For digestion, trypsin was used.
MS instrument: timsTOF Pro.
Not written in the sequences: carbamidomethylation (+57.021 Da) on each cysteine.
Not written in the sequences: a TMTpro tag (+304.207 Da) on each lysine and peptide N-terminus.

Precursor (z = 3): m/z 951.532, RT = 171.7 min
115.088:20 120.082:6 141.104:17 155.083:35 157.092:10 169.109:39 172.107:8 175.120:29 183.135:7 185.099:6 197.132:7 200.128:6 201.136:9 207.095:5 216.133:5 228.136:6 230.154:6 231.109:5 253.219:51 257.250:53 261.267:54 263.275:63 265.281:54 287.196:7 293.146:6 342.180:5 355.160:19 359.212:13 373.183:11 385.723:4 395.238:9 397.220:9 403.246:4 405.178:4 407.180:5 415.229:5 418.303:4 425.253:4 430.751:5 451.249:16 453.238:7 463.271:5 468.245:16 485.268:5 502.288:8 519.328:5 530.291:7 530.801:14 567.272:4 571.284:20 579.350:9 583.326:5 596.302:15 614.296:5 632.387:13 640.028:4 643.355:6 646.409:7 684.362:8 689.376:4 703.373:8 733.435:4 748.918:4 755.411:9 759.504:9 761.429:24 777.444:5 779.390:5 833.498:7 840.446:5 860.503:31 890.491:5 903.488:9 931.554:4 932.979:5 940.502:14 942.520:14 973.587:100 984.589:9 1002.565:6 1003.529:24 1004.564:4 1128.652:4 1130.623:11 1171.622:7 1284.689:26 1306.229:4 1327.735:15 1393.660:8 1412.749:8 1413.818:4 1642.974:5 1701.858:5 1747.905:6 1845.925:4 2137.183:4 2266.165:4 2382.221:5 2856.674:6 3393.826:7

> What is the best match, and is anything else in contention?
VDIEVLPQELQPALTFALPDPSR
ID confidence: high

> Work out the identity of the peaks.
b6 (973.587) | b5 (860.503) | y1 (175.120) | y12 (1284.689) | y9 (1003.529) | b4 (761.429) | y5 (571.284) | int. PQE (355.160) | int. LPQE (468.245) | int. PQELQ (596.302) | b9 (1327.735) | y17^2 (940.502) | b3 (632.387) | y7 (755.411) | y13 (1412.749) | y6 (684.362) | imm(F) (120.082) | y3-NH3 (342.180) | a4 (733.435)

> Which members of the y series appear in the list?
y1, y5, y6, y7, y9, y12, y13 and y17.

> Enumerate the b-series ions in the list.
b3, b4, b5, b6 and b9.

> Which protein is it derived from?
MAP kinase-activating death domain protein (Madd, A0A9J7G7G9), residues 266 to 288.

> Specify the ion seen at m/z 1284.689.
Assignment for m/z 1284.689: y12, i.e. the last 12 residues (PALTFALPDPSR), charge 1+.